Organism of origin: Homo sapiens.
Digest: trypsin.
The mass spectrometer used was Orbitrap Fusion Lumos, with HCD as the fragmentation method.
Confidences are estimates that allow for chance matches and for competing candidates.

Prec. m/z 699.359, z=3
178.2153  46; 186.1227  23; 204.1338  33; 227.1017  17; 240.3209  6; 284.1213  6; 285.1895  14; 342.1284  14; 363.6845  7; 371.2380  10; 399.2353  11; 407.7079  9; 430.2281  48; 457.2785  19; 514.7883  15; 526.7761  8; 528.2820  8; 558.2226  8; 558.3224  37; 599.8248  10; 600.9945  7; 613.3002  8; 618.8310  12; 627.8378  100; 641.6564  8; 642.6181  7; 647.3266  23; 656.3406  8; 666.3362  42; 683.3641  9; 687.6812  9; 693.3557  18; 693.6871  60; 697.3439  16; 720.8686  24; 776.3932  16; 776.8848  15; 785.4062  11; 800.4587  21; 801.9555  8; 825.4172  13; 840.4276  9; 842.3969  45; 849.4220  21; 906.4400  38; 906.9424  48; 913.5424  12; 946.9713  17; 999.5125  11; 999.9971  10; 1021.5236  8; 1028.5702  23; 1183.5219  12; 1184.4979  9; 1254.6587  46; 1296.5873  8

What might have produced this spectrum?
VGKNEQGEPEDLK(+114.04)KPEGK (prob. 0.95)

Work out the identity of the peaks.
y2-18 (186.1227) | y2 (204.1338) | int EP (227.1017) | int GEP (284.1213) | b3 (285.1895) | int PED (342.1284) | a4 (371.2380) | b4 (399.2353) | y4 (430.2281) | y7^2 (457.2785) | y8^2 (514.7883) | b5 (528.2820) | y5 (558.3224) | y10-18^2 (618.8310) | y10^2 (627.8378) | y16^3 (647.3266) | b6 (656.3406) | y17^3 (666.3362) | p-18^3 (693.3557) | p-17^3 (693.6871) | y12^2 (720.8686) | y13-17^2 (776.3932) | y6 (800.4587) | b14-17^2 (825.4172) | b8 (842.3969) | y14^2 (849.4220) | y15^2 (906.4400) | y15^2 13C (906.9424) | y7 (913.5424) | b16^2 (946.9713) | y8 (1028.5702) | b11 (1183.5219) | y10 (1254.6587) | b12 (1296.5873)